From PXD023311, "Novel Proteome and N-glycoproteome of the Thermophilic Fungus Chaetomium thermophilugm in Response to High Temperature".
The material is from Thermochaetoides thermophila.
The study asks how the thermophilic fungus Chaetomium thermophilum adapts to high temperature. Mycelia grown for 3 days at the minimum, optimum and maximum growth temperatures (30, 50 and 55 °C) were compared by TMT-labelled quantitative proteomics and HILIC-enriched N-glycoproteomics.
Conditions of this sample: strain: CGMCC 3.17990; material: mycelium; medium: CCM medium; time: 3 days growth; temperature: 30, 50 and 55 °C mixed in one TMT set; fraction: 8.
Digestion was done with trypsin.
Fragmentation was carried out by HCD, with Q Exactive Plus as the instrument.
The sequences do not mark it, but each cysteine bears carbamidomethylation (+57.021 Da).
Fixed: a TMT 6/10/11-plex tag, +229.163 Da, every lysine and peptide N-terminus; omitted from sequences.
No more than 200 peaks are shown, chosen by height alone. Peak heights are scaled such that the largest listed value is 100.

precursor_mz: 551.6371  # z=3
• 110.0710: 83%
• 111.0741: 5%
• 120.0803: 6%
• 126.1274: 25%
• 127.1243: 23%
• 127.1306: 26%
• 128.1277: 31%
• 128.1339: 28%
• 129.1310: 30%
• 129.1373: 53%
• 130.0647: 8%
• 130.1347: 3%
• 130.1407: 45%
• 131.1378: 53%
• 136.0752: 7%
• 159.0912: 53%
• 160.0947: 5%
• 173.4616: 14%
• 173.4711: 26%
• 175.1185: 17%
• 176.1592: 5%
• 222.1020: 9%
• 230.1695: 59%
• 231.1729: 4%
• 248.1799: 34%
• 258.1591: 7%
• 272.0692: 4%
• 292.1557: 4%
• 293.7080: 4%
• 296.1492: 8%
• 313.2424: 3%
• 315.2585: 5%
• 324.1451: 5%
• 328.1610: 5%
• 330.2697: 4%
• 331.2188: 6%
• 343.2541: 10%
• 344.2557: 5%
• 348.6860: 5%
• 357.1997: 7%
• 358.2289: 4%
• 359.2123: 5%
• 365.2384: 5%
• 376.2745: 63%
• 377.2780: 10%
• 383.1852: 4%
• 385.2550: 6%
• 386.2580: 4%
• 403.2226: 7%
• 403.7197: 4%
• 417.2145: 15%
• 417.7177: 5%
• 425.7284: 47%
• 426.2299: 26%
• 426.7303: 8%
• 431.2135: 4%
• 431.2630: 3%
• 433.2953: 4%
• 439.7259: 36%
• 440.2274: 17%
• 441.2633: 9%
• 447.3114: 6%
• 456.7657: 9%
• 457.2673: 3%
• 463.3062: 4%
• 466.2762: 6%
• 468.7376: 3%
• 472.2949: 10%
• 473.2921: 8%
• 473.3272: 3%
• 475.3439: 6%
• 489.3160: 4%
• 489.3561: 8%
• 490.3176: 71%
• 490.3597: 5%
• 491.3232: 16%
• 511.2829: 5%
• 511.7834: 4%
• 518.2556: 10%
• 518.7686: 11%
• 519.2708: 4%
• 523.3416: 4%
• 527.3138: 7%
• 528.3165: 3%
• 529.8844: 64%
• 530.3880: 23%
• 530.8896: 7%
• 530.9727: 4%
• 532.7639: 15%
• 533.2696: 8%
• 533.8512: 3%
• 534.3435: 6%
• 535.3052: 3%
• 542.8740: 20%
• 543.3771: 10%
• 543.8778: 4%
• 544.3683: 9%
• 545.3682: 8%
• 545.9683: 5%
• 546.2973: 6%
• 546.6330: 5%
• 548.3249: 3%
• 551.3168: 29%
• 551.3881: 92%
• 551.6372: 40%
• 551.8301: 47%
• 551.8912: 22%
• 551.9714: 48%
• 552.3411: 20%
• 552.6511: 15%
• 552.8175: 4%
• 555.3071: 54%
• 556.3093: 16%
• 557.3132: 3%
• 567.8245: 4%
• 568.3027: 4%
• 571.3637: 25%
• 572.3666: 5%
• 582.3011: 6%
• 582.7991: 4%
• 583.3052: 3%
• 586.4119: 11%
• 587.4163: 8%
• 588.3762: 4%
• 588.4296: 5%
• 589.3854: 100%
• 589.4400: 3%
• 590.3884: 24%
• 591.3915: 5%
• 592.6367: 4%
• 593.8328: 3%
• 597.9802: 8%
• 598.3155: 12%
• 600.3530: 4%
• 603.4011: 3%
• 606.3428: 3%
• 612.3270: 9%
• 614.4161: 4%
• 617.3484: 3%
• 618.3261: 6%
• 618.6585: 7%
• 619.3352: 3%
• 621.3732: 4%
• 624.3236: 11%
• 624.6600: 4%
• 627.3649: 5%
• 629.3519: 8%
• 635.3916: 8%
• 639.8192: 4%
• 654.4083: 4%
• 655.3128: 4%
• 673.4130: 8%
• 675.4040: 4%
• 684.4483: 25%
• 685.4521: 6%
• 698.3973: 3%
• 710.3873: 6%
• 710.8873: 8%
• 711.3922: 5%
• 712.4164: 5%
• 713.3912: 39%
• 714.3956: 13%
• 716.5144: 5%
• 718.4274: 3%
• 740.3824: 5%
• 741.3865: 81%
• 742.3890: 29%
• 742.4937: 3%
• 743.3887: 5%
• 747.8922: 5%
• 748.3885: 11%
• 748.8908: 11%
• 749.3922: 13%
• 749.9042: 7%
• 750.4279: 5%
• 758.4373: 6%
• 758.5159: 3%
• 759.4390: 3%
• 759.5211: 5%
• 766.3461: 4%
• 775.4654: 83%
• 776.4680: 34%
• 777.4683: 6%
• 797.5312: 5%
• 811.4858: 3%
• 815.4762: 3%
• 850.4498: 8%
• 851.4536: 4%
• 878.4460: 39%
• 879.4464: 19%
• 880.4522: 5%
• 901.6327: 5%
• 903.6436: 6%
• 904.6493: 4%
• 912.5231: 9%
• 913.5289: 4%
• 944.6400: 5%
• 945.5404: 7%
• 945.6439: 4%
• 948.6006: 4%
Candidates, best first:
* PNNWHWVNK [almost certain, 99%]
Modified residues: only the fixed ones | Elemental formula: C72[13C]8H115N19[15N]2O17 | Share of listed intensity explained: 56% | Taxon: Chaetomium thermophilum | Observed mass: 1651.889 Da | Peptide ends: one end was not made by the enzyme
Assignments:
589.3854	y3
775.4654	y4
110.0710	immonium H
741.3865	b4
490.3176	y2
376.2745	y1
230.1695	cleaved tag
555.3071	b3
159.0912	immonium W
131.1378	reporter
129.1373	reporter
551.9714	prec³⁺ 13C
130.1407	reporter
551.6372	prec³⁺
713.3912	a4
878.4460	b5
439.7259	b5²⁺
776.4680	y4 13C
128.1277	reporter
129.1310	reporter
742.3890	b4 13C
128.1339	reporter
127.1306	reporter
126.1274	reporter
590.3884	y3 13C
127.1243	reporter
879.4464	b5 13C
440.2274	b5²⁺ 13C
491.3232	y2 13C
556.3093	b3 13C
532.7639	b6²⁺
714.3956	a4 13C
598.3155	y7-NH3²⁺
377.2780	y1 13C
441.2633	b2
456.7657	y5²⁺
912.5231	y5
473.2921	y2-NH3
533.2696	b6²⁺ 13C
296.1492	int. WH-CO
850.4498	a5
527.3138	a3
758.4373	y4-NH3
582.3011	b7²⁺
777.4683	y4 13C2
545.9683	prec-NH3³⁺
591.3915	y3 13C2
160.0947	immonium W 13C
743.3887	b4 13C2
880.4522	b5 13C2
324.1451	int. WH
111.0741	immonium H 13C
582.7991	b7²⁺ 13C
231.1729	cleaved tag 13C
913.5289	y5 13C
851.4536	a5 13C
431.2135	b5-NH3²⁺
759.4390	y4-NH3 13C
557.3132	b3 13C2
583.3052	b7²⁺ 13C2
130.1347	reporter
528.3165	a3 13C
457.2673	y5²⁺ 13C